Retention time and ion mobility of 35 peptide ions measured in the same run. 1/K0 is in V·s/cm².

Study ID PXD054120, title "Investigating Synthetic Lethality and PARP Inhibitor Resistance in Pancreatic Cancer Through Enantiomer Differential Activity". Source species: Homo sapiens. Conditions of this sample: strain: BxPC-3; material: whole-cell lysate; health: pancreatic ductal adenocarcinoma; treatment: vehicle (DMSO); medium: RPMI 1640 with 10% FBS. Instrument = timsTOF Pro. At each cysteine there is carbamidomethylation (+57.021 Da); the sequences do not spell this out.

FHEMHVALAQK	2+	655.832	18.3	0.939
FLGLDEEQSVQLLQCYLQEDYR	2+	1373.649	57.3	1.309
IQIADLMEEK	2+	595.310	37.2	0.891
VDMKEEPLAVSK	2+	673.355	22.4	0.935
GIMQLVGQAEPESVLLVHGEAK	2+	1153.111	44.8	1.301
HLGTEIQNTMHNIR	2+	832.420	23.6	1.105
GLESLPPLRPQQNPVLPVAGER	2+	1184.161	38.6	1.225
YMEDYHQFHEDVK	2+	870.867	21.6	1.061
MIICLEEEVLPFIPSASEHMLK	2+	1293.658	54.6	1.355
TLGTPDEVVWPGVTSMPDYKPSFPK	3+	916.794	45.2	1.069
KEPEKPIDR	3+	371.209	10.2	0.714
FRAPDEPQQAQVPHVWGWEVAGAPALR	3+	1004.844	40.3	0.992
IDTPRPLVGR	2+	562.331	21.6	0.868
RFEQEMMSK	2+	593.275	16.1	0.886
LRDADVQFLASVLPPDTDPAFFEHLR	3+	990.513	52.2	1.051
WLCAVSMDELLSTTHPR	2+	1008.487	44.4	1.259
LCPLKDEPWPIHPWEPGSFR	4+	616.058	42.3	0.928
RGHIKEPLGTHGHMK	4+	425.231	10.3	0.756
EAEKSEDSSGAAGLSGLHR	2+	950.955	16.5	1.090
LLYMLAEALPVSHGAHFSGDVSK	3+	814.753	41.4	0.978
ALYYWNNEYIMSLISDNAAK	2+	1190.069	55.2	1.236
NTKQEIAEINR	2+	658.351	15.2	0.915
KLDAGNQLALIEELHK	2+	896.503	33.9	1.110
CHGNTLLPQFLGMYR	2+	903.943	41.9	1.079
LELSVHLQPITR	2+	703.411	34.6	0.983
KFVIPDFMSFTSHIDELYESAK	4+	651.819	53.9	0.884
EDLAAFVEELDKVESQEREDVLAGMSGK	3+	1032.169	55.1	1.070
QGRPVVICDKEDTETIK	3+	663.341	18.6	0.894
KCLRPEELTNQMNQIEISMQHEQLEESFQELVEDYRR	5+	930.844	47.8	1.049
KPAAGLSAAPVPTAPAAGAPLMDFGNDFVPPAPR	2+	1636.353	47.3	1.390
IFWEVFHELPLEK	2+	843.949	49.3	1.088
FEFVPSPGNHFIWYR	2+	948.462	43.5	1.122
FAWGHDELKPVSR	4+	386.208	25.2	0.730
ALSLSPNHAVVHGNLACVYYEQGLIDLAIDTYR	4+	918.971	50.2	1.092
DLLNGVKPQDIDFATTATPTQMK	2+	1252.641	41.9	1.274